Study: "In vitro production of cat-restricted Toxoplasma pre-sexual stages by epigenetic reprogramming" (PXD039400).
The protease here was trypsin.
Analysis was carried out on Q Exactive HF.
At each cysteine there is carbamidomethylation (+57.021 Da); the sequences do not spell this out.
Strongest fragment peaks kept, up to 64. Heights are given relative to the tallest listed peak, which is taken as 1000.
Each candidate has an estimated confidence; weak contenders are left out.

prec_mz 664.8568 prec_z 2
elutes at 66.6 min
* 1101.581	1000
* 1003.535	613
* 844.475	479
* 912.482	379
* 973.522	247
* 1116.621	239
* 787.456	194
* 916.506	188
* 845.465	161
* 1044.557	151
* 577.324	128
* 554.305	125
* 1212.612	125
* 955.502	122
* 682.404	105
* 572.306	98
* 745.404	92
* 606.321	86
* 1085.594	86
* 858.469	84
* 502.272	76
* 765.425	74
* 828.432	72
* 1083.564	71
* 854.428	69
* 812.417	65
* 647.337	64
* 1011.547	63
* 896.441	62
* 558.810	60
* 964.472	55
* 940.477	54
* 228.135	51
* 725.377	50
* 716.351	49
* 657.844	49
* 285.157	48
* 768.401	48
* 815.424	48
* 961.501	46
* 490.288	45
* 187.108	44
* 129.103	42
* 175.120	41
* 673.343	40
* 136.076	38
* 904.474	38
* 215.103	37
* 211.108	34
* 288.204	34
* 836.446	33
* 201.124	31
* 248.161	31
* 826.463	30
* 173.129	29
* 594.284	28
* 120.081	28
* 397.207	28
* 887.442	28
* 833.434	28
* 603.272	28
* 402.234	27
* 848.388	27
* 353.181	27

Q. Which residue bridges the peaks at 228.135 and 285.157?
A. Taking the difference yields 57.022, in agreement with glycine (G), residue mass 57.021.

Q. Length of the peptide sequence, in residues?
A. Peptide length = 13 residues.

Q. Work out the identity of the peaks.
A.
- 248.161: y2 +TK
- 490.288: y4 +LE
- 577.324: y5 +S
- 787.456: y7 +PL
- 844.475: y8 +G
- 973.522: y9 +E
- 1044.557: y10 +A
- 1101.581: y11 +G
- 228.135: b2 +VQ
- 285.157: b3 +G
- 129.103: y1-H2O
- 826.463: y8-H2O
- 1083.564: y11-H2O
- 1212.612: y12-NH3
- 606.321: y12-H2O++
- 211.108: b2-NH3
- 173.129: internal LS-CO
- 201.124: internal LS
- 397.207: internal EGPL

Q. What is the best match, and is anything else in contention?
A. VQGAEGPLSLETK, probability 0.99

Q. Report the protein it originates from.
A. MIF4G domain-containing protein (BN1205_058290, A0A0F7UW74, Toxoplasma gondii), residues 1321 to 1333; the same sequence is also encoded elsewhere (other genes: 1).

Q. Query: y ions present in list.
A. y2, y4, y5, y7, y8, y9, y10 and y11.

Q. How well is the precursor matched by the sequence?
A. Against the calculated m/z of 664.8564, the error is +0.5 ppm.